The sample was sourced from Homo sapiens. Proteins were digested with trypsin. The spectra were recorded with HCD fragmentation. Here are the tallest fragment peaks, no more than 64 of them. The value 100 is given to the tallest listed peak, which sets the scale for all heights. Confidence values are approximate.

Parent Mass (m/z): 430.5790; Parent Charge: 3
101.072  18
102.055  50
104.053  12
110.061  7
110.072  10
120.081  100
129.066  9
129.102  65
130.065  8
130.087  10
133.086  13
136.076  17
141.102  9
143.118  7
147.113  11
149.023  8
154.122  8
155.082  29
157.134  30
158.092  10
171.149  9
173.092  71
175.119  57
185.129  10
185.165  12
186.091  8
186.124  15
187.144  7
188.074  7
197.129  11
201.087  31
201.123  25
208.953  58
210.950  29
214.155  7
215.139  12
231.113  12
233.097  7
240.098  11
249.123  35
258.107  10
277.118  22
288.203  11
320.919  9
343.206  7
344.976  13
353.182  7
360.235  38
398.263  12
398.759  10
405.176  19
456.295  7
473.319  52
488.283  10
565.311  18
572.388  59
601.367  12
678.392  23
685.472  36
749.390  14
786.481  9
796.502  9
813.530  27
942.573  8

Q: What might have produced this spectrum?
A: AEFEQIVLGKR
Confidence in the match: 99%

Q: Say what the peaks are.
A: y1 at 175.119, y3 at 360.235, y4 at 473.319, y5 at 572.388, y6 at 685.472, y7 at 813.530, y8 at 942.573, b2 at 201.087, y1-17 at 158.092, y3-17 at 343.206, y4-17 at 456.295, y7-17 at 796.502, y7-17^2 at 398.759, a2 at 173.092, int(GK) at 186.124, int(EQ-18) at 240.098, int(EF-28) at 249.123, int(EQ) at 258.107, int(EF) at 277.118, int(FEQ) at 405.176, Imm-Q at 101.072, Imm-E at 102.055, Imm-F at 120.081

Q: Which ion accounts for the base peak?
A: The identity of the m/z 120.081 peak is Imm-F: the immonium ion of phenylalanine.